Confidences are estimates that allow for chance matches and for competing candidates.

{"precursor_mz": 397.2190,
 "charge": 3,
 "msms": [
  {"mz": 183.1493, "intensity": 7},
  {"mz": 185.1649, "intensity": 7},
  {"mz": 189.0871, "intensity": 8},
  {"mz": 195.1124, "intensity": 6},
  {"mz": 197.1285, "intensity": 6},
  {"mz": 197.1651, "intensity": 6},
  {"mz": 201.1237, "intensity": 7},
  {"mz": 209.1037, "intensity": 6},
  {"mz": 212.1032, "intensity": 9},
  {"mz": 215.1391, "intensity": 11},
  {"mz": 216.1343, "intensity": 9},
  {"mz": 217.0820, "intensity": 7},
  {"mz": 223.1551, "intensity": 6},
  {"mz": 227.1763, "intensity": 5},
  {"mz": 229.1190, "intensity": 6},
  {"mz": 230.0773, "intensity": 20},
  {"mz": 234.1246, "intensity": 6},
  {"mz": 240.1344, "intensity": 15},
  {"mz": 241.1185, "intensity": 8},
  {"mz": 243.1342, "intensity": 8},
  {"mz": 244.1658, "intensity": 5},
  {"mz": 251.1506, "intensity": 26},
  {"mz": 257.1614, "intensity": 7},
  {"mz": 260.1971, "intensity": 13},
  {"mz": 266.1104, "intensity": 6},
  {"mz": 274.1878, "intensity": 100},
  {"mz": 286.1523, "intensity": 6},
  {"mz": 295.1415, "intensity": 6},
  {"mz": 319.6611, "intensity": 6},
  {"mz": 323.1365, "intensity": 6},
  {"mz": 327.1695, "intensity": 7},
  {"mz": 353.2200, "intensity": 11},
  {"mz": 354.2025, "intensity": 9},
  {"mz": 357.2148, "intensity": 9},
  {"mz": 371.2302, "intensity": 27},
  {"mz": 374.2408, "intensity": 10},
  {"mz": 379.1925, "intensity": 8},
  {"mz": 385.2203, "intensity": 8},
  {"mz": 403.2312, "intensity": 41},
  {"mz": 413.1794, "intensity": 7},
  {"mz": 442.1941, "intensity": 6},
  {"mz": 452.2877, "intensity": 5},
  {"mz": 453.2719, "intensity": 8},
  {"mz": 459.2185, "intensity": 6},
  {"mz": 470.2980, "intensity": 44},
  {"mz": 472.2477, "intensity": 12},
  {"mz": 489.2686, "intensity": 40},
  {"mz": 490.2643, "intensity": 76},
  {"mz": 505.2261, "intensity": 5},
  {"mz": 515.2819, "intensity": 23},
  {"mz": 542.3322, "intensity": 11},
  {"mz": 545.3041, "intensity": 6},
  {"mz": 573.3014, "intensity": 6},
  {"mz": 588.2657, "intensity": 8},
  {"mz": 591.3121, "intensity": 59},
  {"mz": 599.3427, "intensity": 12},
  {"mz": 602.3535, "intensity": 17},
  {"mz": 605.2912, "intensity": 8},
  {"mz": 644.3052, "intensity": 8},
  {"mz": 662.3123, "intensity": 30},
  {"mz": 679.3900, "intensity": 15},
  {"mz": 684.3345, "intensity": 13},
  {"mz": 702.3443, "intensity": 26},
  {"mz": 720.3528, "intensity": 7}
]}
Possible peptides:
#1 KELVETSEVR [secure]
Elemental formula: C50H88N14O19; Cleavages seen: 6 of 9; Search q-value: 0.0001; Taxon: Saccharomyces cerevisiae; Measured neutral mass: 1188.635 Da; Order taken from the database: K1-L3, V9-R10
Explained peaks: y2 at 274.1878, y3 at 403.2312, y4 at 490.2643, y5 at 591.3121, y6 at 720.3528, b3 at 371.2302, b4 at 470.2980, b5 at 599.3427, y2-NH3 at 257.1614, y3-H2O at 385.2203, y5-H2O at 573.3014, y6-H2O at 702.3443, b2-H2O at 240.1344, b2-NH3 at 241.1185, b3-H2O at 353.2200, b3-NH3 at 354.2025, b4-H2O at 452.2877, b4-NH3 at 453.2719, internal TS at 189.0871, internal VE-CO at 201.1237, internal EL-CO at 215.1391, internal SE at 217.0820, internal VE at 229.1190, internal EL at 243.1342

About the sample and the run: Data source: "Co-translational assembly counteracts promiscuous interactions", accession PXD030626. Source species: Saccharomyces cerevisiae. Conditions of this sample: material: affinity pull-down eluate. Enzyme used for proteolysis: trypsin. Spectra were acquired on Orbitrap Fusion Lumos. Fragment m/z values are singly charged equivalents where a charge could be assigned, and as recorded otherwise.